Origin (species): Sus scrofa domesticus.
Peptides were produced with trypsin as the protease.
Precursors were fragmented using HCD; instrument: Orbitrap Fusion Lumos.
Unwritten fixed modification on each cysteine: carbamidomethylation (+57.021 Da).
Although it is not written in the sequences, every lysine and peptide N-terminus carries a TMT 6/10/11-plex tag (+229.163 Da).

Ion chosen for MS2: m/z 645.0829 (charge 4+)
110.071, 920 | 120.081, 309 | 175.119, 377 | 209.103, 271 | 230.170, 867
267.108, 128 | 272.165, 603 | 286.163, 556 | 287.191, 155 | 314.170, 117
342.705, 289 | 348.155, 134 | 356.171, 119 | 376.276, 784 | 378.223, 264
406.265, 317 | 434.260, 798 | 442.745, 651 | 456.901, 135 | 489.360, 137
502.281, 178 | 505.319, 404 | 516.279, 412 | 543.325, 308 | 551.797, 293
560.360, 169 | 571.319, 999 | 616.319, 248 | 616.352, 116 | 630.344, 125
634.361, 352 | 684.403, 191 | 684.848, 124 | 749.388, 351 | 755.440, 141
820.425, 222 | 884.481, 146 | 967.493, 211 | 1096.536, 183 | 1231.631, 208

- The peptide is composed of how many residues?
  The peptide has 18 residues.

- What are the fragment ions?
  376.276 (y1 +K) | 505.319 (y2 +E) | 634.361 (y3 +E) | 749.388 (y4 +D) | 820.425 (y5 +A) | 967.493 (y6 +F) | 1096.536 (y7 +E) | 287.191 (b1 +G) | 434.260 (b2 +F) | 571.319 (b3 +H) | 286.163 (b3++) | 684.403 (b4 +L) | 342.705 (b4++) | 755.440 (b5 +A) | 378.223 (b5++) | 884.481 (b6 +E) | 442.745 (b6++) | 516.279 (b7++ +F) | 551.797 (b8++ +A) | 1231.631 (b9 +E) | 616.319 (b9++) | 684.848 (b10++ +H) | 456.901 (b10+++) | 616.352 (y3-H2O) | 406.265 (a2) | 543.325 (a3) | 267.108 (int EH) | 314.170 (int LAE) | 348.155 (int AEF) | 110.071 (immonium H) | 120.081 (immonium F) | 230.170 (tag ion)

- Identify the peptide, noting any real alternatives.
  GFHLAEFAEHLEFADEEK (very strong, 99%)

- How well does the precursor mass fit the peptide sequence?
  m/z (calc) = 645.0811; error = +2.8 ppm.

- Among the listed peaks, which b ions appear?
  b1, b2, b3, b4, b5, b6, b7, b8, b9 and b10.

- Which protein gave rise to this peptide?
  Polynucleotide 5'-hydroxyl-kinase NOL9 (A0A480M1S2), residues 460 to 477 (other genes whose proteins hold it: 1).